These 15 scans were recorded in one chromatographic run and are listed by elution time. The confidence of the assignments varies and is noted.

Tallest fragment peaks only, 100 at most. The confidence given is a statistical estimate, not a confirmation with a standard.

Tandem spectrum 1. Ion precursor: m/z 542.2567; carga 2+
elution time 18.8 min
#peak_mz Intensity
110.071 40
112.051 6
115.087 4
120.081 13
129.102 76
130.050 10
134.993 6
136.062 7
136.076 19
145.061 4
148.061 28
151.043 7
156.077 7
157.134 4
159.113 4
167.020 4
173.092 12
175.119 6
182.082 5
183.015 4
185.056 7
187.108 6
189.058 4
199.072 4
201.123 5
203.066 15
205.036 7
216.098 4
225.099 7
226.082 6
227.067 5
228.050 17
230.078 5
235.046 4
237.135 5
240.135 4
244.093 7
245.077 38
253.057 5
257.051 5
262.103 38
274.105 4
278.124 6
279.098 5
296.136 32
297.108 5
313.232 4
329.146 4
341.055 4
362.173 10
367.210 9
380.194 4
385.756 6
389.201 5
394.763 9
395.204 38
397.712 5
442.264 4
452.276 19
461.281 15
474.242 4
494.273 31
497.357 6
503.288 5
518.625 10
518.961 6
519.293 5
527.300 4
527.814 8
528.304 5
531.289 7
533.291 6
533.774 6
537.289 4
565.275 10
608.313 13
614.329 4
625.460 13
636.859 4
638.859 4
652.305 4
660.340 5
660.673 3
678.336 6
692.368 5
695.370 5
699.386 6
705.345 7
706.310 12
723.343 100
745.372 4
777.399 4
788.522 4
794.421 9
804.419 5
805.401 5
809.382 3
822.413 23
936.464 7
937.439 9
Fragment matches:
imm(H): 110.071
y1-H2O: 130.050
y1: 148.061
internal SH: 225.099
internal ND: 230.078
internal HV: 237.135
y2-H2O: 244.093
y2-NH3: 245.077
y2: 262.103
b3-H2O: 278.124
b3: 296.136
internal VND: 329.146
b7²⁺: 362.173
a4: 367.210
b4: 395.204
b5: 494.273
b6: 608.313
b7-NH3: 706.310
b7: 723.343
a8: 794.421
b8: 822.413
Peptide candidates:
1) ASHVVNDVNE, probability 0.98
Chemical formula: C44H70N14O18
Backbone bonds with an ion: 7 of 9
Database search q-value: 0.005
Species: Homo sapiens
Neutral mass: 1082.499 Da

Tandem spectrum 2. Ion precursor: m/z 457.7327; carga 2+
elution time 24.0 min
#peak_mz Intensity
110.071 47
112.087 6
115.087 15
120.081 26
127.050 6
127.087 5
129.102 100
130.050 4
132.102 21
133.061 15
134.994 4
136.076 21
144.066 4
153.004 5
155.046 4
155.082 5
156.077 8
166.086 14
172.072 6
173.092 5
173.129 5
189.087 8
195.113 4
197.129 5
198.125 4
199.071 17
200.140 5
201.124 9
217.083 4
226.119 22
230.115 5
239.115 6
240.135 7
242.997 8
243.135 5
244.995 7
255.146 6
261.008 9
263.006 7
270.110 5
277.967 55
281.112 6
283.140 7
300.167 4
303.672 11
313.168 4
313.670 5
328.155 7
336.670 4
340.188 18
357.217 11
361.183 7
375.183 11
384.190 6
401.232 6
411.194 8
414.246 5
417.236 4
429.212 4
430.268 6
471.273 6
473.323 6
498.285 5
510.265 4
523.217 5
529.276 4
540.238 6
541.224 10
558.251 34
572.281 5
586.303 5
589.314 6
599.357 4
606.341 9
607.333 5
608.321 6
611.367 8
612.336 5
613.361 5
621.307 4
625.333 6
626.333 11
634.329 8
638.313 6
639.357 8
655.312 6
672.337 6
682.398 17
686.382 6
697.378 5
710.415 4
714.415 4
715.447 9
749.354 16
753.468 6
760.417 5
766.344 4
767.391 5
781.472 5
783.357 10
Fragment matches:
y1: 132.102
b2-NH3: 155.046
b2: 172.072
y2-NH3: 243.135
b3-NH3: 283.140
b3: 300.167
b6²⁺: 328.155
y3-NH3: 340.188
y3: 357.217
b4-H2O: 411.194
b4: 429.212
b5-H2O: 540.238
b5-NH3: 541.224
b5: 558.251
b6: 655.312
b7-NH3: 766.344
b7: 783.357
Peptide candidates:
1) GNKEEPQI, probability 0.85
2) another sequence or form, probability 0.15
Chemical formula: C38H63N11O15
Backbone bonds with an ion: 6 of 7
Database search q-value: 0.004
Species: Homo sapiens
Neutral mass: 913.451 Da

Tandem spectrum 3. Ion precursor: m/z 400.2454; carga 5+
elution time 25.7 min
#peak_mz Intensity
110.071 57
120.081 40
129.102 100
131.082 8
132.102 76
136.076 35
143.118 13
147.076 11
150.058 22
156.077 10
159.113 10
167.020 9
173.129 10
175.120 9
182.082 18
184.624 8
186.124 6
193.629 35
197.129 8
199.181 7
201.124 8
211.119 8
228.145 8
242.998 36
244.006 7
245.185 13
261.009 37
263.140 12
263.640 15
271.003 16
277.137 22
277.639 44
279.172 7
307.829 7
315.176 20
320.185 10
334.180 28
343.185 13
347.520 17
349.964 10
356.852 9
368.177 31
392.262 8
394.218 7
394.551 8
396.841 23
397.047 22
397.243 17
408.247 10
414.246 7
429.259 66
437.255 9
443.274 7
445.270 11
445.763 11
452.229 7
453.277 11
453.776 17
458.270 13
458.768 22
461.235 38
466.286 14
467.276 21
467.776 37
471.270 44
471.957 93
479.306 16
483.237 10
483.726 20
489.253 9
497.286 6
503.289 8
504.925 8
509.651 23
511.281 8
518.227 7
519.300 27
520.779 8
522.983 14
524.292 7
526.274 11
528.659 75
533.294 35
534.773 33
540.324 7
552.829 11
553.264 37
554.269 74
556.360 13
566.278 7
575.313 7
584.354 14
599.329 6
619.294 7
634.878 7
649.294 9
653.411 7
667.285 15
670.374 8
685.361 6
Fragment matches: nothing assigned
Peptide candidates: no reliable match
Neutral mass: 1996.191 Da

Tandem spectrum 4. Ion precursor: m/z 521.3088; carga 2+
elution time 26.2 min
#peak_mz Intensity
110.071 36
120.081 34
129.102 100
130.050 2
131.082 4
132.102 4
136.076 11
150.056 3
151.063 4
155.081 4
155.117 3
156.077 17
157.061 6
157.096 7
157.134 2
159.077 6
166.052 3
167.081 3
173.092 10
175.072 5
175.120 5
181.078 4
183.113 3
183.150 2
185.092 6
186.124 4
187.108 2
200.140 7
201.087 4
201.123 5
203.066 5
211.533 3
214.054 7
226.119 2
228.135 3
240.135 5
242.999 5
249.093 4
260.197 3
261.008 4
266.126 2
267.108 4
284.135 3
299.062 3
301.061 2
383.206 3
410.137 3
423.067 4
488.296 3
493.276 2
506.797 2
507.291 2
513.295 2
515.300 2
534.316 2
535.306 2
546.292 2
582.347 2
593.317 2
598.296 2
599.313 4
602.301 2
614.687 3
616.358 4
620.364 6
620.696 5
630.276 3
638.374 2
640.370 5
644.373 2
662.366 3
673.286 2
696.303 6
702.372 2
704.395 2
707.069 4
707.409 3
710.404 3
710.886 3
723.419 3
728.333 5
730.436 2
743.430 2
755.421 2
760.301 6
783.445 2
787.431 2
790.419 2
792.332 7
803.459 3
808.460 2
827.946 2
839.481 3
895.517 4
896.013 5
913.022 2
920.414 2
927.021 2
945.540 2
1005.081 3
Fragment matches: nothing assigned
Peptide candidates: no peptide assigned
Neutral mass: 1040.603 Da

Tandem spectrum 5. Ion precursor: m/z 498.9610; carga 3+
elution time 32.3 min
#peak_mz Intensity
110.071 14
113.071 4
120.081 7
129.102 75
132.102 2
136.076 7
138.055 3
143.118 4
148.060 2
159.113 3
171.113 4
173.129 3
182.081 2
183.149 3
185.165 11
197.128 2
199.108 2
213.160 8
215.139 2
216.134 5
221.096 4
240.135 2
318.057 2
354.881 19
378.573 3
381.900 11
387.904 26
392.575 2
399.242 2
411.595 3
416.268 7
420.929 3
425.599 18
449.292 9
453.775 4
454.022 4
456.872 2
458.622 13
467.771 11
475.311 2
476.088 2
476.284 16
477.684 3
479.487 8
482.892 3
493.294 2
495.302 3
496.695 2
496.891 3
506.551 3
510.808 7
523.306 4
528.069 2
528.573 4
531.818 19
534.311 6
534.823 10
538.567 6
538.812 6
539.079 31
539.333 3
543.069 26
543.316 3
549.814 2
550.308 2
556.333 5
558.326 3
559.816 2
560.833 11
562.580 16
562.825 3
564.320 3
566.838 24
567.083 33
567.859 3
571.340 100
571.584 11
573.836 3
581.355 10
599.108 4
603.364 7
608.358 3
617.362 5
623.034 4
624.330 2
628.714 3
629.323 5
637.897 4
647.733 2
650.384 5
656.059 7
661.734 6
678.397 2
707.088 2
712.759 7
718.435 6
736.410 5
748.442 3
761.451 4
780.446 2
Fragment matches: nothing assigned
Peptide candidates: none found
Neutral mass: 1493.861 Da

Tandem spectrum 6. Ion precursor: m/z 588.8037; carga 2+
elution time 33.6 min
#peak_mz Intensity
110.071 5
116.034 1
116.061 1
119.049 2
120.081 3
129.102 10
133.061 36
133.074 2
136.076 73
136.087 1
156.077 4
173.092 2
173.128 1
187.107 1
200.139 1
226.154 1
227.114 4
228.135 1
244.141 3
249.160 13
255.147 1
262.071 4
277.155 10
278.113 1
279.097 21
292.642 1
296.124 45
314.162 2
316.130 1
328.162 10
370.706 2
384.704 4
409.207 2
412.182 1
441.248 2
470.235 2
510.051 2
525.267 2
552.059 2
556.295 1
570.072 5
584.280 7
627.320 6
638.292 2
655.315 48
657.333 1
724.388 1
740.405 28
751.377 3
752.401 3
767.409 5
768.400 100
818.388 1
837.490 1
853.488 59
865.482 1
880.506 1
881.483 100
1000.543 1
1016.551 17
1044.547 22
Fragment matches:
y1-NH3: 116.034
y1: 133.061
imm(Y): 136.076
b2-NH3: 227.114
b2: 244.141
internal IY-CO: 249.160
internal IY: 277.155
y2-H2O: 278.113
y2-NH3: 279.097
b5²⁺: 292.642
y2: 296.124
b6²⁺: 328.162
b7²⁺: 384.704
y3: 409.207
internal PENA: 412.182
b8²⁺: 441.248
b4: 470.235
internal PENAI: 525.267
b5: 584.280
a6: 627.320
b6-NH3: 638.292
b6: 655.315
a7: 740.405
b7-NH3: 751.377
b7: 768.400
a8: 853.488
b8: 881.483
a9: 1016.551
b9: 1044.547
Peptide candidates:
1) SRPENAIIYN, probability 0.98
Chemical formula: C51H81N15O17
Backbone bonds with an ion: 7 of 9
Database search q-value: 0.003
Species: Homo sapiens
Neutral mass: 1175.593 Da

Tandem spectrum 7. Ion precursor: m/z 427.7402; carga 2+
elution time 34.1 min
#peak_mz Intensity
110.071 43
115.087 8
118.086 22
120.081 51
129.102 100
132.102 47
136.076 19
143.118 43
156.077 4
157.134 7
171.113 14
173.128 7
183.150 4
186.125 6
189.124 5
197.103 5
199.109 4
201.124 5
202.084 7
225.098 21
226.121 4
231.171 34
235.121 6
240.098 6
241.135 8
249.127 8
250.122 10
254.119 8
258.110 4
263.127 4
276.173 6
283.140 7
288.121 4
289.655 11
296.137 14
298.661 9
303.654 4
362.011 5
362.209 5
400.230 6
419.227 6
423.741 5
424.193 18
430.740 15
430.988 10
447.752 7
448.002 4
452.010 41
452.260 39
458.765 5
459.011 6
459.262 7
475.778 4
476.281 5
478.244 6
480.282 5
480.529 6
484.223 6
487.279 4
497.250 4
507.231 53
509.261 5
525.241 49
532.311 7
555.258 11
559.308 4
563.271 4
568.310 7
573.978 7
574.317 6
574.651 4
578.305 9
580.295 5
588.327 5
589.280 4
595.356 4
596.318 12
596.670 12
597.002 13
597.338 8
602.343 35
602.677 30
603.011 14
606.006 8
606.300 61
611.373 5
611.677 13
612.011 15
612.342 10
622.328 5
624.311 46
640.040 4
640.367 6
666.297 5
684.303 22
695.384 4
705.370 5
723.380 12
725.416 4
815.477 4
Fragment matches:
imm(H): 110.071
y1: 132.102
a2: 197.103
b2: 225.098
y2: 231.171
b5-H2O²⁺: 254.119
b5²⁺: 263.127
b3: 296.137
b6-H2O²⁺: 303.654
precursor-NH3²⁺: 419.227
b4: 424.193
a5: 497.250
b5-H2O: 507.231
b5: 525.241
a6: 596.318
b6-H2O: 606.300
b6: 624.311
a7: 695.384
b7-H2O: 705.370
b7: 723.380
Peptide candidates:
1) SHAQTVVL, probability 0.90
Chemical formula: C37H63N11O12
Backbone bonds with an ion: 6 of 7
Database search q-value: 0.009
Neutral mass: 853.466 Da

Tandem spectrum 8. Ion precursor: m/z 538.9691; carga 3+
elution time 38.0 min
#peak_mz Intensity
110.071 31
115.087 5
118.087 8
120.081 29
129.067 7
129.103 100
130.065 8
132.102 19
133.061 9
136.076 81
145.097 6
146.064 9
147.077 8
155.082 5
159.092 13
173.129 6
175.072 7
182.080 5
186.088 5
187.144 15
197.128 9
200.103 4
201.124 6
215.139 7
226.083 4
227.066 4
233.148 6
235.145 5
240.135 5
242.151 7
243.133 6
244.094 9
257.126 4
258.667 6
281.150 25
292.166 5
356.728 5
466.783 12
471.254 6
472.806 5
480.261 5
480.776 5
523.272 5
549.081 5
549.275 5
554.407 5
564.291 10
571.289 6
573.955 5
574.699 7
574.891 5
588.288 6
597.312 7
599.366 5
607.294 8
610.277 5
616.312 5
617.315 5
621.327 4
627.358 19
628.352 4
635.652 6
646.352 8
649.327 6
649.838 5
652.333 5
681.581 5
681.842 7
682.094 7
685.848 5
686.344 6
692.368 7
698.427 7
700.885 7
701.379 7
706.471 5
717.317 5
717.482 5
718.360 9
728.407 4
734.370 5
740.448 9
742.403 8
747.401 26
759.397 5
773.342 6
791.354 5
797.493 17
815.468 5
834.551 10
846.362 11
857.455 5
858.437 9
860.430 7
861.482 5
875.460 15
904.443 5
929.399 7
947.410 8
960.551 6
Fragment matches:
y1: 132.102
a2: 187.144
b2-H2O: 197.128
b2: 215.139
y2-H2O: 243.133
a5: 599.366
b5: 627.358
y5: 646.352
y11-NH3²⁺: 692.368
y11²⁺: 700.885
b6: 740.448
b12²⁺: 742.403
y6: 747.401
y7-H2O: 857.455
y7-NH3: 858.437
y7: 875.460
Peptide candidates:
1) TLRQQLQTTRQEL, probability 0.98
Chemical formula: C67H119N23O23
Backbone bonds with an ion: 6 of 12
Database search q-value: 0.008
Species: Homo sapiens
Neutral mass: 1613.885 Da
Another precursor seems to contribute: DQKVKVVYV (2+, m/z 539.32): y1 118.087, b2 244.094, y2 281.150, b4 471.254, b7 797.493, y7 834.551, b8 960.551

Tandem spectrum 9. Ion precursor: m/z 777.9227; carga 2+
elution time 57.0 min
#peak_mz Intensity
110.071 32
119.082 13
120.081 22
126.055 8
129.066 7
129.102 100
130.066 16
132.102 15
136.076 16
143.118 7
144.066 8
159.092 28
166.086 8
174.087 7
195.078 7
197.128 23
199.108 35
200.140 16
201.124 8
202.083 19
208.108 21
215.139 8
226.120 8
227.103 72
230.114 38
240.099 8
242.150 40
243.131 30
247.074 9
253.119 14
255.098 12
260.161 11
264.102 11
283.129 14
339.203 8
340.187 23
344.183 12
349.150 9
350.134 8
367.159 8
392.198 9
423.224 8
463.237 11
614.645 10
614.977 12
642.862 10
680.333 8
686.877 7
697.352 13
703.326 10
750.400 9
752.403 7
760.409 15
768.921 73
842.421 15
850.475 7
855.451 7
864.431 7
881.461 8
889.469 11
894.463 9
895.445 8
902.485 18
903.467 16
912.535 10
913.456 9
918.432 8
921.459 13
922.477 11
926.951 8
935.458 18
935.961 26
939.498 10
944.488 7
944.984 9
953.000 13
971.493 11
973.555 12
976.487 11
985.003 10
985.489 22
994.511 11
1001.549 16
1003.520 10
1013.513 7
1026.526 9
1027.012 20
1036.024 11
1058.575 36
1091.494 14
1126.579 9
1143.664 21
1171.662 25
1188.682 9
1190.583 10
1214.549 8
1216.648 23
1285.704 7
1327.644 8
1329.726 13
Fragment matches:
imm(F): 120.081
y1: 166.086
b2-H2O: 208.108
b2: 226.120
y2: 253.119
b3: 339.203
y3-H2O: 349.150
y3-NH3: 350.134
y3: 367.159
b13-H2O²⁺: 642.862
b14-NH3²⁺: 686.877
precursor-H2O²⁺: 768.921
y9: 864.431
b9-NH3: 902.485
b10-NH3: 1001.549
b11-NH3: 1058.575
b12-NH3: 1171.662
b12: 1188.682
y12: 1216.648
b13-NH3: 1285.704
y13: 1329.726
Peptide candidates:
1) QPLPVRGGNVGINSF, probability 0.90
Chemical formula: C69H111N21O20
Backbone bonds with an ion: 6 of 14
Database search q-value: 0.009
Species: Homo sapiens
Neutral mass: 1553.831 Da
Another precursor seems to contribute: PELTQQMFDAKNM (2+, m/z 776.86): b2 227.103, y2 264.102, b3 340.187, y3 392.198, y4 463.237, b6 697.352

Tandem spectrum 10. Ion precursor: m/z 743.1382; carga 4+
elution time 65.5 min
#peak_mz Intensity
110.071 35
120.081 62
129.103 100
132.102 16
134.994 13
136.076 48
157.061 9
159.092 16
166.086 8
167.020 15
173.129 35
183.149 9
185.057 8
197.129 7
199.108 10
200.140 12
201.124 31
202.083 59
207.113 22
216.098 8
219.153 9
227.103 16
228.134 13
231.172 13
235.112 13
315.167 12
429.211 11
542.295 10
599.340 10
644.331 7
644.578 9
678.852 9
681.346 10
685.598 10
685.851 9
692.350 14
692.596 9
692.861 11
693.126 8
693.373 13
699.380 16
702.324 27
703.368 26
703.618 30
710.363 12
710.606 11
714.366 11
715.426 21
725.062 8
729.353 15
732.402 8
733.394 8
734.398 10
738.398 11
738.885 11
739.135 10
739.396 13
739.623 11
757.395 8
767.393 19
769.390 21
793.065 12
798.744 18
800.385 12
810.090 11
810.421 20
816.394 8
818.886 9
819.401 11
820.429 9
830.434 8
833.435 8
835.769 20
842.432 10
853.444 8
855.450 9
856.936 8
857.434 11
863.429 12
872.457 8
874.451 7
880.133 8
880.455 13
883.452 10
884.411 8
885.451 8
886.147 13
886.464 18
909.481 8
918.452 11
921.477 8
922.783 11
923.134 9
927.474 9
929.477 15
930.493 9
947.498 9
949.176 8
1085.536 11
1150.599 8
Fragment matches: nothing assigned
Peptide candidates: no peptide assigned
Neutral mass: 2968.524 Da

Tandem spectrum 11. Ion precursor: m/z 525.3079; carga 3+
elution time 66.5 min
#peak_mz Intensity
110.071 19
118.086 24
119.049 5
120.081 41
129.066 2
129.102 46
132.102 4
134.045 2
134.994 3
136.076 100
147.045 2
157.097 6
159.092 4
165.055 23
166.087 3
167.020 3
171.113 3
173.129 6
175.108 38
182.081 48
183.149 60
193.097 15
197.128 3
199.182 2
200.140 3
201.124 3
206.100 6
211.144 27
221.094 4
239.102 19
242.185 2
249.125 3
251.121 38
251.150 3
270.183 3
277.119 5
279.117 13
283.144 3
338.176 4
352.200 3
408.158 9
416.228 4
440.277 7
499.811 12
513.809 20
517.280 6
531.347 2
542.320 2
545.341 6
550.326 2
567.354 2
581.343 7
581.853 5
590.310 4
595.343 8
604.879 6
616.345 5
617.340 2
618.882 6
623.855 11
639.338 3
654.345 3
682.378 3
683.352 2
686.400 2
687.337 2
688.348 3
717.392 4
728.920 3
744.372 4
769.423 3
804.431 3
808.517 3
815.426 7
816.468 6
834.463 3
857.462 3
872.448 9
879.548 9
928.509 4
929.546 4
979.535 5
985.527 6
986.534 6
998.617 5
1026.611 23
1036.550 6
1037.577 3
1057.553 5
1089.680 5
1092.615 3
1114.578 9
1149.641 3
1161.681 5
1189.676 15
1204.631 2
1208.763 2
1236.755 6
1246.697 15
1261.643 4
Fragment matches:
y1: 118.086
imm(F): 120.081
imm(Y): 136.076
y2-H2O: 157.097
y2: 175.108
a2: 183.149
b2: 211.144
y3: 338.176
b10²⁺: 545.341
b11²⁺: 618.882
b13²⁺: 728.920
b10: 1089.680
b11: 1236.755
Peptide candidates:
1) PLPLKERLAAFYGV, probability 0.70
2) another sequence or form, probability 0.30
Neutral mass: 1572.902 Da

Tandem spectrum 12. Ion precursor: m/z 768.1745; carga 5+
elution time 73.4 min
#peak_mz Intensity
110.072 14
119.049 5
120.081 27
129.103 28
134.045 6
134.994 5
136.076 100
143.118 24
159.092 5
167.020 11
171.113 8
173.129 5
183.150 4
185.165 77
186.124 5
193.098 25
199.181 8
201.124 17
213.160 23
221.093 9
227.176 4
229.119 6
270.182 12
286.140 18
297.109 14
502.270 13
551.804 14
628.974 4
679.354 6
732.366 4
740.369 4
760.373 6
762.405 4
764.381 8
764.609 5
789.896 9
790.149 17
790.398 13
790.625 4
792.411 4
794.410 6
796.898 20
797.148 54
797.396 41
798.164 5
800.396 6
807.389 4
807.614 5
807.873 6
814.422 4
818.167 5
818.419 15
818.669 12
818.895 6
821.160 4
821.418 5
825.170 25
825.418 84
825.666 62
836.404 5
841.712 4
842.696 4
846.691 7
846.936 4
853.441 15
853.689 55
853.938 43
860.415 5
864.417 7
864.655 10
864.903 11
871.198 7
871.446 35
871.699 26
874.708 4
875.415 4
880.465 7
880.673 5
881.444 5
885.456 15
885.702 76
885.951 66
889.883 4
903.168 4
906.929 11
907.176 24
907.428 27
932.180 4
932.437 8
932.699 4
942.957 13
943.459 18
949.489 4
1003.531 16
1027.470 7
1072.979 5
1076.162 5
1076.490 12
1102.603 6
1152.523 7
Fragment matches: nothing assigned
Peptide candidates: not identified
Neutral mass: 3835.836 Da

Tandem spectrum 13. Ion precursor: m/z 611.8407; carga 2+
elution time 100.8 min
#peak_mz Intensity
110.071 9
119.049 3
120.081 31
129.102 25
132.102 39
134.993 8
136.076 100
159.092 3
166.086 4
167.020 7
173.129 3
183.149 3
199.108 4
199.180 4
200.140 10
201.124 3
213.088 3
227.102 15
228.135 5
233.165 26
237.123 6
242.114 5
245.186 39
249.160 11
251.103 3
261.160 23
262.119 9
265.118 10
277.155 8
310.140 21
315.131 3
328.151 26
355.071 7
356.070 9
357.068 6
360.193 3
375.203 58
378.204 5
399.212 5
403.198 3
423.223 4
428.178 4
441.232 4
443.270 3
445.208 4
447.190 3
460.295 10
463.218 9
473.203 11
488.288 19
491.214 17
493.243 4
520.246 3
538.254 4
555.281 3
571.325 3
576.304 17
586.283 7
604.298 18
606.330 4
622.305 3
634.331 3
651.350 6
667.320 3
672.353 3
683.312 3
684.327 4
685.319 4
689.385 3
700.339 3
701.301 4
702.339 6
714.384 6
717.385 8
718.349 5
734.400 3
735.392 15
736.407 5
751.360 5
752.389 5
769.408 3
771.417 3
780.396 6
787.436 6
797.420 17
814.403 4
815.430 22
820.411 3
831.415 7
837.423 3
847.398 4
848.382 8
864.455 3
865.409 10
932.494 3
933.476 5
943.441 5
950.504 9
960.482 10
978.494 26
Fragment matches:
imm(F): 120.081
y1: 132.102
imm(Y): 136.076
internal PE-CO: 199.108
internal NL-CO: 200.140
internal PE: 227.102
internal NL: 228.135
a2: 233.165
internal TY-CO: 237.123
y2: 245.186
internal YL-CO: 249.160
b2: 261.160
internal FN: 262.119
internal TY: 265.118
internal YL: 277.155
internal PET-H2O: 310.140
internal PET: 328.151
internal TYL-H2O: 360.193
b3: 375.203
internal TYL: 378.204
internal LPET: 441.232
a4: 460.295
b4: 488.288
internal PETY: 491.214
internal PETYL: 604.298
b6: 714.384
y6-H2O: 717.385
y6: 735.392
a7: 787.436
b7-H2O: 797.420
b7: 815.430
a8: 950.504
b8-H2O: 960.482
b8: 978.494
Peptide candidates:
1) LFNLPETYLL, probability 0.98
Chemical formula: C60H91N11O16
Backbone bonds with an ion: 7 of 9
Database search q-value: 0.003
Species: Homo sapiens
Neutral mass: 1221.667 Da

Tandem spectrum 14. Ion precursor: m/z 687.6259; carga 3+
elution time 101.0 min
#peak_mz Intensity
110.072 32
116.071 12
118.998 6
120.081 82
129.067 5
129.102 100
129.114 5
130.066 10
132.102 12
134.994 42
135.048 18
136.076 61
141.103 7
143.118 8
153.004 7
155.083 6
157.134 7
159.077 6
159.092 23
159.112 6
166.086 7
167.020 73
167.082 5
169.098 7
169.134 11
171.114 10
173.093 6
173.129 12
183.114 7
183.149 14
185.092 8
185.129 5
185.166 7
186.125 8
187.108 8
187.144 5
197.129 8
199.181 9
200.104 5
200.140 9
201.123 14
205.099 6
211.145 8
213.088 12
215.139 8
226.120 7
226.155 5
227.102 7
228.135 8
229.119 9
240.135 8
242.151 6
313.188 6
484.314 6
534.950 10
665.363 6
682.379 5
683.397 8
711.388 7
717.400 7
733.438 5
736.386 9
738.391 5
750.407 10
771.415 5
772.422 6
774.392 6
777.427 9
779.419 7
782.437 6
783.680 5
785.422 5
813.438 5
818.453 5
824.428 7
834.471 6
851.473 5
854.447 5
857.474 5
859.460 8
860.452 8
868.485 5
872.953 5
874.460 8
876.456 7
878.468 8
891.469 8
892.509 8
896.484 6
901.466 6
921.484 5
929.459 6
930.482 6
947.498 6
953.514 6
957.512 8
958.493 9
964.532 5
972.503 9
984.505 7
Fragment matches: nothing assigned
Peptide candidates: unidentified
Neutral mass: 2059.856 Da

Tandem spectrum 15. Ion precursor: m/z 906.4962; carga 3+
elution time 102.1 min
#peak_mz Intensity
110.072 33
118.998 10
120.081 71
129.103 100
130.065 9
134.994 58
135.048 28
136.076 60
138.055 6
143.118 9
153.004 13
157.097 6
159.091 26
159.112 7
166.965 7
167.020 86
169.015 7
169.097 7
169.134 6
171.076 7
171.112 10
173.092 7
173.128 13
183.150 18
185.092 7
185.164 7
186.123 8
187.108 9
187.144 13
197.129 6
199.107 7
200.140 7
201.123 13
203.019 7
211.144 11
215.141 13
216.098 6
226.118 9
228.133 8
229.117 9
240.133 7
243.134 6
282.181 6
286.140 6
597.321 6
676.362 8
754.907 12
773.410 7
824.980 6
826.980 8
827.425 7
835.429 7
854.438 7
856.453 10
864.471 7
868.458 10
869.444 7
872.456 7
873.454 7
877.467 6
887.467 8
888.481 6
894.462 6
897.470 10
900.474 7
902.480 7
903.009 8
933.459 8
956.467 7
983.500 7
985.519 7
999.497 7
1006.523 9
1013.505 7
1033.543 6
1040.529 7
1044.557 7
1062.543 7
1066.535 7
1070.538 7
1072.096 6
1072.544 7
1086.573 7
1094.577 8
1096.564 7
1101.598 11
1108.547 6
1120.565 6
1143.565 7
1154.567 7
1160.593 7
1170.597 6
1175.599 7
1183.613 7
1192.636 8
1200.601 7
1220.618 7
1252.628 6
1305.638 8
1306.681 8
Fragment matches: nothing assigned
Peptide candidates: unknown
Neutral mass: 2716.467 Da

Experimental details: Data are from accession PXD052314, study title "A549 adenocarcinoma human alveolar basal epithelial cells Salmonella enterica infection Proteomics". The study covers Escherichia coli and Homo sapiens. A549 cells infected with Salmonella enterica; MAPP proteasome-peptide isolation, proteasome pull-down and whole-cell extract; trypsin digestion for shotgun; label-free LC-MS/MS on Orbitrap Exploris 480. Conditions of this sample: strain: A549; material: cells. There was no protease digestion in this experiment. Instrument used: Orbitrap Exploris 480. Fragmentation used: HCD.